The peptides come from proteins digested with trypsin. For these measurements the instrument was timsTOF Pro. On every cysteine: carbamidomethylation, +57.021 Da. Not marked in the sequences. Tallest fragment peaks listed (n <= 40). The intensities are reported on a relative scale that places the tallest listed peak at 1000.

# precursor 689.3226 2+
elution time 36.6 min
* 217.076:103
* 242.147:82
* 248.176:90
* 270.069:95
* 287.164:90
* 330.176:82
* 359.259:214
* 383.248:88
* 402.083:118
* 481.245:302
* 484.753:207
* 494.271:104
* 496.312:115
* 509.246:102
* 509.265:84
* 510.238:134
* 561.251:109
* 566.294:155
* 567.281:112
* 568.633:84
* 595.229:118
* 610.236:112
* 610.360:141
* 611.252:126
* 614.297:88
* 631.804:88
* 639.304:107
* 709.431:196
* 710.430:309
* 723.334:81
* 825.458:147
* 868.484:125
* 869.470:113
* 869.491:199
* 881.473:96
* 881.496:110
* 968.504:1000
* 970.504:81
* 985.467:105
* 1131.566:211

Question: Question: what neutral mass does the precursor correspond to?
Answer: 1376.631 Da. Working: subtract the proton mass 1.00728 from the m/z, then multiply by 2.

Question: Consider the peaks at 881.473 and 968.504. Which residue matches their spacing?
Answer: For a gap of 87.031, the match is serine (S), with residue mass 87.032.

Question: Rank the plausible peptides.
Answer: DMYSGDVNHLVK
How sure: high, 99%
Alternatives: nothing close

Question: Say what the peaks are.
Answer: 359.259 [y3], 496.312 [y4], 610.360 [y5], 709.431 [y6], 881.473 [y8], 968.504 [y9], 484.753 [y9^2+], 1131.566 [y10], 566.294 [y10^2+], 631.804 [y11^2+]

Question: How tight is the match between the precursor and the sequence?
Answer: m/z (calc) = 689.3270; error = -6.4 ppm.

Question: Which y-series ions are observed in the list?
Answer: y3, y4, y5, y6, y8, y9, y10 and y11.